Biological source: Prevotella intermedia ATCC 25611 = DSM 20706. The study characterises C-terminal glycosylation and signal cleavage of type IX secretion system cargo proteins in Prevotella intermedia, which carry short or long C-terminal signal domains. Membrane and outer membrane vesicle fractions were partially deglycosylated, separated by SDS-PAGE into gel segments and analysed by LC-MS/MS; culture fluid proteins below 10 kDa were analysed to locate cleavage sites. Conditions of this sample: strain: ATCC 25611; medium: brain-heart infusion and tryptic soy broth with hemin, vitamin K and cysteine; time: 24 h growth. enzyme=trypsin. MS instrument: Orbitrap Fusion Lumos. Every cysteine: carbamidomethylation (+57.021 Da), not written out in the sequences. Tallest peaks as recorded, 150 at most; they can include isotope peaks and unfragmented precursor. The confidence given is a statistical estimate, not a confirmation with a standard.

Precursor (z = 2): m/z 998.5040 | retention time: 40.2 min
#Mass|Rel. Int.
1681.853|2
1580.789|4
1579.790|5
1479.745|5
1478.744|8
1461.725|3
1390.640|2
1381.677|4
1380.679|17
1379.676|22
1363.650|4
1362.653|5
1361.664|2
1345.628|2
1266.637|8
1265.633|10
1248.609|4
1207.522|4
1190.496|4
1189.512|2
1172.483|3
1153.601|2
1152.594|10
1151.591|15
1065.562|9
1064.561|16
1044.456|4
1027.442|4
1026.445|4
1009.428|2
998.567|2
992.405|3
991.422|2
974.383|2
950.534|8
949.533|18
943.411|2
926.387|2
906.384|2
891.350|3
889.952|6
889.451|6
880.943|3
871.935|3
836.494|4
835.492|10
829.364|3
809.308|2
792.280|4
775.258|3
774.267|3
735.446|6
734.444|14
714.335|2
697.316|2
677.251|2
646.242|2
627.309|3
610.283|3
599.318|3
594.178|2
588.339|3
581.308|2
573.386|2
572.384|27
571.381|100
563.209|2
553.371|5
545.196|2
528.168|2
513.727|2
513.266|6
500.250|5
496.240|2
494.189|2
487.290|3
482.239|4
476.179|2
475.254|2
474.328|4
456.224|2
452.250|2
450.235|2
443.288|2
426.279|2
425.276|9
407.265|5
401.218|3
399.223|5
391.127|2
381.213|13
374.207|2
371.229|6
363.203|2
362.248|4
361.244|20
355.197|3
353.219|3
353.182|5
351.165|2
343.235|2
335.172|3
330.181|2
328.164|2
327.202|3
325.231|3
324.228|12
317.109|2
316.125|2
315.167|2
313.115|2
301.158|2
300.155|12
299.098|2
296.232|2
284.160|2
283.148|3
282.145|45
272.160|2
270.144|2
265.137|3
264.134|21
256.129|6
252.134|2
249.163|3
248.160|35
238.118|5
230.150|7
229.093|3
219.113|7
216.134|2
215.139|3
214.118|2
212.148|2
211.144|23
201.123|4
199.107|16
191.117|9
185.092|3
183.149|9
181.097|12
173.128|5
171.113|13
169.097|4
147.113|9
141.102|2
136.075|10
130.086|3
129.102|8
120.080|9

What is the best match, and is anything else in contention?
1. FAPTTVNNSN[+0.9840]NTYPLITK (confidence 95%)

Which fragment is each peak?
- 120.080: imm(F)
- 129.102: y(1)-18
- 130.086: y(1)-17
- 136.075: imm(Y)
- 141.102: internal AP-28
- 147.113: y(1)
- 169.097: internal AP
- 171.113: internal PT-28
- 173.128: internal TV-28
- 181.097: internal PT-18
- 183.149: internal PL-28
- 191.117: a(2)
- 199.107: internal PT
- 201.123: internal TV
- 211.144: internal PL
- 212.148: internal PL 13C
- 214.118: internal VN
- 215.139: internal IT
- 219.113: b(2)
- 229.093: internal NN
- 230.150: y(2)-18
- 248.160: y(2)
- 249.163: y(2) 13C
- 252.134: internal APT-18
- 270.144: internal APT
- 282.145: internal PTT-18
- 283.148: internal PTT-18 13C
- 299.098: internal NSN[+0.9840]-18
- 300.155: internal PTT
- 301.158: internal PTT 13C
- 315.167: internal TVN
- 316.125: internal NNS
- 317.109: internal NSN[+0.9840]
- 324.228: internal PLI
- 325.231: internal PLI 13C
- 328.164: internal VNN
- 343.235: y(3)-18
- 361.244: y(3)
- 362.248: y(3) 13C
- 374.207: internal YPL
- 399.223: internal PTTV
- 425.276: internal PLIT
- 426.279: internal PLIT 13C
- 474.328: y(4)
- 475.254: internal TYPL
- 487.290: internal YPLI
- 494.189: internal N[+0.9840]NTY
- 500.250: b(5)-18
- 513.266: internal PTTVN
- 553.371: y(5)-18
- 571.381: y(5)
- 572.384: y(5) 13C
- 573.386: y(5) 13C2
- 599.318: b(6)-18
- 627.309: internal PTTVNN
- 734.444: y(6)
- 735.446: y(6) 13C
- 835.492: y(7)
- 836.494: y(7) 13C
- 880.943: y(16)-17(2+)
- 889.451: y(16)(2+)
- 889.952: y(16)(2+) 13C
- 949.533: y(8)
- 950.534: y(8) 13C
- 1064.561: y(9)
- 1065.562: y(9) 13C
- 1151.591: y(10)
- 1152.594: y(10) 13C
- 1153.601: y(10) 13C2
- 1248.609: y(11)-17
- 1265.633: y(11)
- 1266.637: y(11) 13C
- 1361.664: y(12)-18
- 1362.653: y(12)-17
- 1363.650: y(12)-17 13C
- 1379.676: y(12)
- 1380.679: y(12) 13C
- 1381.677: y(12) 13C2
- 1461.725: y(13)-17
- 1478.744: y(13)
- 1479.745: y(13) 13C
- 1579.790: y(14)
- 1580.789: y(14) 13C

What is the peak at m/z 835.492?
The ion at m/z 835.492 is y(7), corresponding to the last 7 residues (TYPLITK), charge 1+.

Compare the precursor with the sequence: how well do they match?
From the calculated m/z, 998.5047, an error of -0.7 ppm follows.